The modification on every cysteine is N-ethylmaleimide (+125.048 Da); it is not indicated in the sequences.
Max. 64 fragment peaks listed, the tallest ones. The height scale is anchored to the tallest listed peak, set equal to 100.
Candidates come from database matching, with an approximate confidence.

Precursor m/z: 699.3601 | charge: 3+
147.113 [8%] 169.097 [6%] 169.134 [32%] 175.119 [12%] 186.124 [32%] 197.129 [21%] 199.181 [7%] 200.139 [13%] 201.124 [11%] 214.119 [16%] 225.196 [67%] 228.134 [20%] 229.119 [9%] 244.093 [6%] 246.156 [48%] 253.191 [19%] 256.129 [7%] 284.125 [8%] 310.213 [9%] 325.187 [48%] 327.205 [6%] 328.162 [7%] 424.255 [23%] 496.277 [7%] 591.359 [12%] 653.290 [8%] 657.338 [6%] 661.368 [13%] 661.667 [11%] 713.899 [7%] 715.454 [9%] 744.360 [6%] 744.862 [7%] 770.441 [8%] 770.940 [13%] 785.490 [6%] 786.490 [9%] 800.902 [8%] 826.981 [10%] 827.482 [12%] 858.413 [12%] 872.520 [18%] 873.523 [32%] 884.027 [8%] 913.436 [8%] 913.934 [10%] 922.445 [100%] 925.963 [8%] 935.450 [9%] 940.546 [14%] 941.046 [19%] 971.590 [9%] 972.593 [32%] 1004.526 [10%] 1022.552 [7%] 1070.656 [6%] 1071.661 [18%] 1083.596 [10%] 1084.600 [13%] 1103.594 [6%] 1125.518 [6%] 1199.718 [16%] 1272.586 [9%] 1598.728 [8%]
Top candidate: (+26)-LLGADLSKFETNKYEDAR
Conf.: moderate
Neutral mass: 2095.058 Da
Marked peaks:
147.113 [8%](?) 169.097 [6%](?) 169.134 [32%](?) 175.119 [12%](y1) 186.124 [32%](?) 197.129 [21%](?) 199.181 [7%](?) 200.139 [13%](?) 201.124 [11%](?) 214.119 [16%](?) 225.196 [67%](a2) 228.134 [20%](?) 229.119 [9%](?) 244.093 [6%](int GAD) 246.156 [48%](y2) 253.191 [19%](b2) 256.129 [7%](?) 284.125 [8%](?) 310.213 [9%](b3) 325.187 [48%](?) 327.205 [6%](?) 328.162 [7%](?) 424.255 [23%](?) 496.277 [7%](b5) 591.359 [12%](?) 653.290 [8%](y5) 657.338 [6%](?) 661.368 [13%](?) 661.667 [11%](?) 713.899 [7%](?) 715.454 [9%](?) 744.360 [6%](y12^2+) 744.862 [7%](y12^2+ M+1) 770.441 [8%](?) 770.940 [13%](?) 785.490 [6%](?) 786.490 [9%](?) 800.902 [8%](y13^2+) 826.981 [10%](?) 827.482 [12%](?) 858.413 [12%](y14^2+) 872.520 [18%](?) 873.523 [32%](?) 884.027 [8%](?) 913.436 [8%](y16-H2O^2+) 913.934 [10%](y16-NH3^2+) 922.445 [100%](y16^2+) 925.963 [8%](b16^2+) 935.450 [9%](?) 940.546 [14%](?) 941.046 [19%](?) 971.590 [9%](?) 972.593 [32%](?) 1004.526 [10%](?) 1022.552 [7%](?) 1070.656 [6%](?) 1071.661 [18%](?) 1083.596 [10%](?) 1084.600 [13%](?) 1103.594 [6%](?) 1125.518 [6%](y9) 1199.718 [16%](?) 1272.586 [9%](y10) 1598.728 [8%](?)

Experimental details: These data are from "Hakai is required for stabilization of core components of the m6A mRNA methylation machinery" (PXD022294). Organism of origin: Drosophila melanogaster. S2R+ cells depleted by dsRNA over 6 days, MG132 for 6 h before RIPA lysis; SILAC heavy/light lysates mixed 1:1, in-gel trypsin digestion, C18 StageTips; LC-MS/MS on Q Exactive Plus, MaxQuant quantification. The sample: strain: S2R+; material: cells; genotype: control knockdown (lacZ dsRNA). The protease here was trypsin. Acquisition: HCD on Q Exactive Plus.